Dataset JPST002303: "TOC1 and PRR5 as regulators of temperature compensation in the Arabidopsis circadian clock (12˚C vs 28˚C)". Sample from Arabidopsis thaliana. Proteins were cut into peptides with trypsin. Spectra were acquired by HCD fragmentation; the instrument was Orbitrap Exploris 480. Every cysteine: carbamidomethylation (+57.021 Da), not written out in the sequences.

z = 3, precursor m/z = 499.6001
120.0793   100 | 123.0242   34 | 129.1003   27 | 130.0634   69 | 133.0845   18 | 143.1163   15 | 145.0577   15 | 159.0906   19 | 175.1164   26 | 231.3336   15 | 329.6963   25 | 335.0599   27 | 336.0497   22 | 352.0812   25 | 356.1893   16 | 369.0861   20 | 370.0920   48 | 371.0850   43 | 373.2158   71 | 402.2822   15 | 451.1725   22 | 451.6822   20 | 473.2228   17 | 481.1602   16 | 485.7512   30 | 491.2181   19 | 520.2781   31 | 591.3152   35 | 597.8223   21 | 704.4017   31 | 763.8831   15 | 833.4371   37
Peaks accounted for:
mz,ion
175.1164,y1
373.2158,y3
520.2781,y4
591.3152,y5
704.4017,y6
833.4371,y7
485.7512,y8++
356.1893,y3-NH3
145.0577,a2
120.0793,imm F
Likeliest peptide: DGLQLHELAFPTR
Assignment confidence: secure, 99%
Modifications: none | Molecular formula: C67H105N19O20 | Explained intensity: 42% | Backbone bonds with an ion: 7 of 12 | Neutral mass: 1495.778 Da | Order not fixed by the main ion series: D1-L5, P11-T12